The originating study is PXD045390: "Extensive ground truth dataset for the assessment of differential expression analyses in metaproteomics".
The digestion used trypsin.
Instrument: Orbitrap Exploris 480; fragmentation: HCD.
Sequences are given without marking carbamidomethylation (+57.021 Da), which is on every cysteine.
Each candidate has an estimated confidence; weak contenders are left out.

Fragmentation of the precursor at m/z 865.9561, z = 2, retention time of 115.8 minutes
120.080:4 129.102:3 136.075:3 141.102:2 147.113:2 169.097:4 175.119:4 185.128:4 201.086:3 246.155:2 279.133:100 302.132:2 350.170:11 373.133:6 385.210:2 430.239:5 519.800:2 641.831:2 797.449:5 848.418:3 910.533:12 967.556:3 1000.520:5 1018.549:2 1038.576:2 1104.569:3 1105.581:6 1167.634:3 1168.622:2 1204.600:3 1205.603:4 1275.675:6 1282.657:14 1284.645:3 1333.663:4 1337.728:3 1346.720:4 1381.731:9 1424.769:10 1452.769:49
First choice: DTRPITLIGAEDVAPY
P(correct): 0.50
Other candidates: DTRPITLLGAEDVAPY (0.50)
The I/L forms fit the peaks equally well.
Observed mass: 1729.898 Da
Explained peaks for the leading candidate: 279.133 -> y2, 350.170 -> y3, 797.449 -> b7, 910.533 -> b8, 967.556 -> b9, 519.800 -> b10²⁺, 1167.634 -> b11, 1282.657 -> b12, 641.831 -> b12²⁺, 1381.731 -> b13, 1452.769 -> b14, 1424.769 -> a14, 141.102 -> int. AP-CO, 169.097 -> int. AP, 201.086 -> int. AE, 373.133 -> int. GAED, 136.075 -> immonium Y